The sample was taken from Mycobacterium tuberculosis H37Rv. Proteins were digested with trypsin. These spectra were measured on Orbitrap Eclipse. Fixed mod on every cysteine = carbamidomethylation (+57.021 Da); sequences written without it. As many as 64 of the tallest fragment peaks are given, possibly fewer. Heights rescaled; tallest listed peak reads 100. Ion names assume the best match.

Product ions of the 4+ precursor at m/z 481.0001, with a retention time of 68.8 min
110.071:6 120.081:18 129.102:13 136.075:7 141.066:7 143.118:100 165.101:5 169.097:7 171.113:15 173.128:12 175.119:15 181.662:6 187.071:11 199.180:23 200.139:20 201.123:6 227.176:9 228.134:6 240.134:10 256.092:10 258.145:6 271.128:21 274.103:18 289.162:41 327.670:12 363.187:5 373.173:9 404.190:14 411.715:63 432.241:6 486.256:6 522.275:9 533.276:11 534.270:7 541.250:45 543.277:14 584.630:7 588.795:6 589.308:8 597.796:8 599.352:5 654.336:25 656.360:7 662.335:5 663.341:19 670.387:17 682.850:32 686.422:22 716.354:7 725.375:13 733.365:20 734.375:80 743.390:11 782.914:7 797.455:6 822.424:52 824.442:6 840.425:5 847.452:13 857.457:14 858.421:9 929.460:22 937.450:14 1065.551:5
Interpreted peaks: 175.119: y1 +R | 289.162: y2 +N | 404.190: y3 +D | 541.250: y4 +H | 271.128: y4^2 | 654.336: y5 +I | 327.670: y5^2 | 725.375: y6 +A | 363.187: y6^2 | 822.424: y7 +P | 411.715: y7^2 | 937.450: y8 +D | 1065.551: y9 +K | 533.276: y9^2 | 597.796: y10^2 +E | 682.850: y12^2 +GL | 782.914: y14^2 +SL | 522.275: y14^3 | 840.425: y15^2 +D | 171.113: b2 +GI | 588.795: y10-18^2 | 143.118: a2 | 169.097: int PA | 173.128: int SL-28 | 187.071: int AD | 201.123: int SL | 240.134: int EK-18 | 256.092: int ADS-18 | 258.145: int EK | 274.103: int ADS | 373.173: int EKD | 486.256: int LEKD | 534.270: int PAIHD | 110.071: imm(H)
ID: GIADSLGLEKDPAIHDNR
Probability correct: 99%
Runners-up: none found
Calculated monoisotopic mass: 1919.9701 Da
Matched intensity: 60%
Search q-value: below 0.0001
Organism: Mycobacterium tuberculosis